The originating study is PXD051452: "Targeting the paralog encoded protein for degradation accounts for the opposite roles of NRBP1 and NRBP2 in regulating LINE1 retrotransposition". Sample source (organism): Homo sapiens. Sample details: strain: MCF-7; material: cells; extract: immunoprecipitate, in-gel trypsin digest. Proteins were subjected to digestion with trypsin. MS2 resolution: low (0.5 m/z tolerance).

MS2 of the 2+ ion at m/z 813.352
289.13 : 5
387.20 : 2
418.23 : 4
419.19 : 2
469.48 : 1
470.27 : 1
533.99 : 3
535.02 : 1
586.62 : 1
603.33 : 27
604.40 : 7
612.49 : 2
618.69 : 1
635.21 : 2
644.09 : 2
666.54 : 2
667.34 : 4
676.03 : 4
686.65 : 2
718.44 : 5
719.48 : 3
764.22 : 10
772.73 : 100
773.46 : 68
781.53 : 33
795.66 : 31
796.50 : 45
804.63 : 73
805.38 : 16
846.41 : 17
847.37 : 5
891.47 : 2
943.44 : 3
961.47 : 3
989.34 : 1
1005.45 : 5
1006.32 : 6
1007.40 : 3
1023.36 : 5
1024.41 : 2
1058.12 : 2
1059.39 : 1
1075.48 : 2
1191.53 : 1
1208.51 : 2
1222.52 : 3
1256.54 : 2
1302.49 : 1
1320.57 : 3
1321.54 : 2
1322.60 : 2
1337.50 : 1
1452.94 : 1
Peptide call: QFQM[Oxidation]NDQDGKENR
Confidence: 99%
Modifications: oxidation on M4
Elemental formula: C64H100N22O26S
Theoretical neutral mass: 1624.6900 Da
Backbone bonds with an ion: 9 of 12
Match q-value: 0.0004
Species: Homo sapiens
Measured neutral mass: 1624.689 Da
Order not fixed by the main ion series: Q1-F2, G9-K10, N12-R13
Explained peaks:
289.13,y2
387.20,b3-NH3
418.23,y3
603.33,y5
604.40,y5 iso1
676.03,y11^2
718.44,y6
719.48,y6 iso1
804.63,precursor-H2O^2
846.41,y7
847.37,y7 iso1
891.47,b7-NH3
943.44,y8-H2O
961.47,y8
1005.45,b8-H2O
1006.32,b8-NH3
1007.40,b8-NH3 iso1
1023.36,b8
1024.41,b8 iso1
1075.48,y9
1191.53,b10-NH3
1208.51,b10
1222.52,y10
1320.57,b11-NH3
1321.54,b11-NH3 iso1
1337.50,b11